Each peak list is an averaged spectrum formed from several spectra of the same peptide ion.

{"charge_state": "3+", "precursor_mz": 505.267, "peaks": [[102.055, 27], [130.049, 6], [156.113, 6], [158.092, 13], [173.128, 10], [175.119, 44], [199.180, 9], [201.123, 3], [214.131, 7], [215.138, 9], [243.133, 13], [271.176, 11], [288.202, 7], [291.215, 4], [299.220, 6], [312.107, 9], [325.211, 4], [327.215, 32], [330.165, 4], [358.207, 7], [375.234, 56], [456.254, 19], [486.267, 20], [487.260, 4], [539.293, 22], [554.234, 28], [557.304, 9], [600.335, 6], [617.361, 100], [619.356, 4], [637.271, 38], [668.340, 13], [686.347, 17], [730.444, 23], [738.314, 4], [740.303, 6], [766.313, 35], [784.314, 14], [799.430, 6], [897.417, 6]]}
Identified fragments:
imm. E: 102.055
y1-17: 158.092
int(SI-28): 173.128
y1: 175.119
int(SI): 201.123
int(GR): 214.131
int(TL): 215.138
int(LE): 243.133
y2-17: 271.176
y2: 288.202
b1: 312.107
int(LES): 330.165
y3-17: 358.207
y3: 375.234
y4-18: 486.267
y5-17: 600.335
y5: 617.361
y6: 730.444
Hits:
- (itraq4)-S(ph)SGRATLLESIR (prob. 80%)
- (itraq4)-SS(ph)GRATLLESIR (prob. 15%)
Species: Mus musculus

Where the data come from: The analysed material came from Mus musculus. Ion dissociation was performed by HCD.